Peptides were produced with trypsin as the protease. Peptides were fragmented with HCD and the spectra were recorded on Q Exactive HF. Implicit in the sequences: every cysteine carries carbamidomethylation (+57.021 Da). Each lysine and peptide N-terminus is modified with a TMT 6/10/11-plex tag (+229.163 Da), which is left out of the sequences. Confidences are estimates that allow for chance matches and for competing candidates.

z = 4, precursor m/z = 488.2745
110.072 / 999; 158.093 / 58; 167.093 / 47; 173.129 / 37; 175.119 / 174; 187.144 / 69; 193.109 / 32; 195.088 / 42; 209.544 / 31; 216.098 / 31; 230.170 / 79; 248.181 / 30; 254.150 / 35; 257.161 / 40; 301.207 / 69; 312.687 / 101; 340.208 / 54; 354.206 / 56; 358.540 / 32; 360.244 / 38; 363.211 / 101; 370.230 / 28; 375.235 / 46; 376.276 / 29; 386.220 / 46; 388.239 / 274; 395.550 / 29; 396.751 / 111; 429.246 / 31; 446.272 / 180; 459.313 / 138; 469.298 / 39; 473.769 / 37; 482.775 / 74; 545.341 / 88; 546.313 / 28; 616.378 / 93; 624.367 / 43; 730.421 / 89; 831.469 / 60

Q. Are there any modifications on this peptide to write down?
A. No.

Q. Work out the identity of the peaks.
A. 175.119 (y1), 375.235 (y3), 446.272 (y4), 545.341 (y5), 616.378 (y6), 730.421 (y7), 831.469 (y8), 301.207 (b1), 388.239 (b2), 624.367 (b4), 312.687 (b4(2+)), 363.211 (b5(2+)), 158.093 (y1-NH3), 257.161 (y2-NH3), 429.246 (y4-NH3), 370.230 (b2-H2O), 469.298 (b3-H2O), 354.206 (b5-H2O(2+)), 482.775 (b8-H2O(2+)), 360.244 (a2), 459.313 (a3), 167.093 (int(GH-CO)), 195.088 (int(GH)), 216.098 (int(TN)), 110.072 (immonium H), 230.170 (whole tag)

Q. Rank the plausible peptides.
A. ASVHTLSGHTNAVATVR (confidence 0.99)